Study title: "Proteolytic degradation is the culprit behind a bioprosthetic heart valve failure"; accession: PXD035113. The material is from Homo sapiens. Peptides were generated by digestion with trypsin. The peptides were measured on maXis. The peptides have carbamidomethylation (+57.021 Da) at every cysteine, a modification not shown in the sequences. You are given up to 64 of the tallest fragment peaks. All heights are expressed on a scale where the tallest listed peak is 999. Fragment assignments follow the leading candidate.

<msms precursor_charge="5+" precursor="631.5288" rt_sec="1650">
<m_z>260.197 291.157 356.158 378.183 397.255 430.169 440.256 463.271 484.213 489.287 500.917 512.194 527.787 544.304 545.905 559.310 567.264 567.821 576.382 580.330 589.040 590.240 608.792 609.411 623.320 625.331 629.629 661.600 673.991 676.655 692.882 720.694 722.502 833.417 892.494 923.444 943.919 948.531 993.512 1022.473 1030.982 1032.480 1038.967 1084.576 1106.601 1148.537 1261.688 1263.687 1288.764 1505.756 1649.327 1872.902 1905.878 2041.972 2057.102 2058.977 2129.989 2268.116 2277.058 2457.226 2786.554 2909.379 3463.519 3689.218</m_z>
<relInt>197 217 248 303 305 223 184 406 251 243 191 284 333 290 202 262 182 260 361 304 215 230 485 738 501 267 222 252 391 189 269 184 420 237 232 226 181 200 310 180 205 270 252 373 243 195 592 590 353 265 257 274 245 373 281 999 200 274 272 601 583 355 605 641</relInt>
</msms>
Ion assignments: 260.197 = y2; 397.255 = y3; 609.411 = y5; 673.991 = b18³⁺; 722.502 = y6; 1288.764 = y12; 1905.878 = b17-NH3; 2058.977 = b19-H2O; 2129.989 = b20-H2O; 2277.058 = b21-H2O
Assignment: EFLEYHRPPGALHTCGGPGAFHLIVHLK
Chance of being right: 60%
Precursor neutral mass: 3152.608 Da